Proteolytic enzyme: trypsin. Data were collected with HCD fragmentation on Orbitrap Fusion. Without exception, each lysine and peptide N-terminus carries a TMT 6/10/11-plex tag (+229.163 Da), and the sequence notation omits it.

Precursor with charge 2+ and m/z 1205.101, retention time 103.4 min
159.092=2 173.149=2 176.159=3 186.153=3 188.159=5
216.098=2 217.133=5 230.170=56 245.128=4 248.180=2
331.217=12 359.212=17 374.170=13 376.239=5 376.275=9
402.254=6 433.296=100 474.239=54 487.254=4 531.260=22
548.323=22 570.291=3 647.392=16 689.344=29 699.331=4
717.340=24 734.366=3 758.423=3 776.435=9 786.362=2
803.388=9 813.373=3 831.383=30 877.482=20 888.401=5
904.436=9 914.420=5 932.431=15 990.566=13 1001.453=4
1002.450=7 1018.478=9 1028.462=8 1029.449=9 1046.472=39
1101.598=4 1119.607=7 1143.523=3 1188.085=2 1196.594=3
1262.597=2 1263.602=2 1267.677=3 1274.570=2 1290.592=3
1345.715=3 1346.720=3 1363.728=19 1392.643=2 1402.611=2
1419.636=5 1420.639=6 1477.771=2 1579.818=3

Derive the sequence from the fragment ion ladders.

The neutral mass is 2408.187 Da for the 2+ precursor at m/z 1205.101.

The y ladder begins at 19.018 (water plus a proton) and is read from the C-terminus:
y1 376.275: +357.257 = K(+229.16)
y2 433.296: +57.021 = G
y3 548.323: +115.027 = D
y4 647.392: +99.069 = V
y5 776.435: +129.043 = E
y6 877.482: +101.047 = T
y7 990.566: +113.084 = L/I
y8 1119.607: +129.041 = E
y10 1363.728: +244.121 = a gap that could be F + P, or L/I + M
y11 1477.771: +114.043 = N
Between the last y ion and the whole peptide (MH+): 931.42 = an unread stretch

Starting from a proton (1.007), the b series reads from the N-terminus:
b1 359.212: +358.205 = E with the terminal +229.16
b2 474.239: +115.027 = D
b3 531.260: +57.021 = G
b4 717.340: +186.080 = W
b5 831.383: +114.043 = N
b6 932.431: +101.048 = T
b7 1046.472: +114.041 = N
b8 1143.523: +97.051 = P
b9 1290.592: +147.069 = F
b10 1419.636: +129.044 = E

The spectrum matches EDGWNTNPFELTEVDGK, whose calculated mass is 2408.190 Da. The ladders do not distinguish L from I.

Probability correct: 99%
Interpreted peaks: 159.092: imm(W), 216.098: int. NT, 217.133: int. PF-CO, 230.170: intact tag, 245.128: int. PF, 331.217: a1, 359.212: b1, 374.170: int. PFE, 376.275: y1, 433.296: y2, 474.239: b2, 487.254: int. PFEL, 531.260: b3, 548.323: y3, 647.392: y4, 689.344: a4, 699.331: b4-H2O, 717.340: b4, 758.423: y5-H2O, 776.435: y5, 803.388: a5, 813.373: b5-H2O, 831.383: b5, 877.482: y6, 904.436: a6, 914.420: b6-H2O, 932.431: b6, 990.566: y7, 1018.478: a7, 1028.462: b7-H2O, 1029.449: b7-NH3, 1046.472: b7, 1101.598: y8-H2O, 1119.607: y8, 1143.523: b8, 1196.594: precursor-NH3 2+, 1262.597: a9, 1263.602: a9 13C, 1290.592: b9, 1345.715: y10-H2O, 1346.720: y10-H2O 13C, 1363.728: y10, 1402.611: b10-NH3, 1419.636: b10, 1420.639: b10 13C, 1477.771: y11